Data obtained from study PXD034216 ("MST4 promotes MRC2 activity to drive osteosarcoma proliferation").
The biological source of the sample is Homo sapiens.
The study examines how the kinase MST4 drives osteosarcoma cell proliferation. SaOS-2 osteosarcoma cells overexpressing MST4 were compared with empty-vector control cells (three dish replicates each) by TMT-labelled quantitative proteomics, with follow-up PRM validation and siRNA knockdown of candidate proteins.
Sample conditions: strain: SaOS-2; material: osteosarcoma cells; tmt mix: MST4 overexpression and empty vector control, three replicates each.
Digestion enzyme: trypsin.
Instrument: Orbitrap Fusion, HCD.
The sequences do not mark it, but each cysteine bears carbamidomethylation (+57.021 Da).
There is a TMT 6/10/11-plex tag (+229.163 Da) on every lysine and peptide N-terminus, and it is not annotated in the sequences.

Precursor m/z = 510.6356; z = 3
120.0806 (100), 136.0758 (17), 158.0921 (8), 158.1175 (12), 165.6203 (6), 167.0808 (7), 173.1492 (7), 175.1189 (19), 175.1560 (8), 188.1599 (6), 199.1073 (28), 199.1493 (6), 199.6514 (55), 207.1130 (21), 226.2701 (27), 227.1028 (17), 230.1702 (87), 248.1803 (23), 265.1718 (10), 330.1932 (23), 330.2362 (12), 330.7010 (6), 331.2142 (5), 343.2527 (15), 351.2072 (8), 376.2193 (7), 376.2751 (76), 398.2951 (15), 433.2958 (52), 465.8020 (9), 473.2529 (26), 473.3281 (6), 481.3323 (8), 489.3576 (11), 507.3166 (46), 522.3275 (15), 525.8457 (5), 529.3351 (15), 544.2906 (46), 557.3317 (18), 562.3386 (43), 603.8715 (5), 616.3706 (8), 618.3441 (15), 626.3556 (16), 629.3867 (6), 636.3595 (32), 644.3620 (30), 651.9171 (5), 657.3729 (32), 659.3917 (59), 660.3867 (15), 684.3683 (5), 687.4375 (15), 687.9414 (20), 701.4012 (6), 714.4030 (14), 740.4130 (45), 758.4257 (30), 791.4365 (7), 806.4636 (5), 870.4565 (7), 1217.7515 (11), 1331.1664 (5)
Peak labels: 230.17 = whole tag, 330.24 = a1, 376.28 = y1, 433.30 = y2, 473.25 = b2, 544.29 = b3, 562.34 = y3, 657.37 = b4, 659.39 = y4, 740.41 = b5-H2O, 758.43 = b5
Call: QDALTLPEGK (confidence 99%)
Mods: only the fixed ones; Monoisotopic mass: 1528.8867 Da; Precursor mass error: -1.1 ppm; Share of listed intensity explained: 38%; Bond coverage: 8 of 9; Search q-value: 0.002; Protein's organism: Homo sapiens; Precursor neutral mass: 1528.885 Da